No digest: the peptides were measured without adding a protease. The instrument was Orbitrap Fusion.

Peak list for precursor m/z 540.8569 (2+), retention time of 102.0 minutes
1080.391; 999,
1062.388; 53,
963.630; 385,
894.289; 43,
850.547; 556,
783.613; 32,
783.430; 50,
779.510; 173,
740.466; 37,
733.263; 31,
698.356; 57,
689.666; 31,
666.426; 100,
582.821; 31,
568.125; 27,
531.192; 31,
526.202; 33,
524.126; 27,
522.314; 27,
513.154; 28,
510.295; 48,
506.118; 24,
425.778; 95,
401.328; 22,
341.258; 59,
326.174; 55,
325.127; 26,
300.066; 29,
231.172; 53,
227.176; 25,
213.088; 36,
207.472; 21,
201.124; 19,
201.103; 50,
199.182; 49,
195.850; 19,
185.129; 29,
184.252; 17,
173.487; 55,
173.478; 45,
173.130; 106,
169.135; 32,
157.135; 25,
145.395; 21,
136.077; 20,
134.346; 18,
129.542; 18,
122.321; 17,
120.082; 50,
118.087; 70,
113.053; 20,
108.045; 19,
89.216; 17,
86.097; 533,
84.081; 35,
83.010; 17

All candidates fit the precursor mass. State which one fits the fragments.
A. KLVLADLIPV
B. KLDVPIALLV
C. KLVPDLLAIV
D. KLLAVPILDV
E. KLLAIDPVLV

Chosen: C (KLVPDLLAIV).

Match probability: 0.98
Peak assignments: 118.087 y1 +V | 231.172 y2 +I | 740.466 y7 | 341.258 b3 +KLV | 666.426 b6 +PDL | 779.510 b7 +L | 850.547 b8 +A | 425.778 b8²⁺ | 963.630 b9 +I | 157.135 internal-LA-CO | 185.129 internal-LA | 199.182 internal-LL-CO | 213.088 internal-PD | 227.176 internal-LL | 326.174 internal-PDL | 510.295 internal-PDLLA | 84.081 imm(K-NH3) | 86.097 imm(L/I)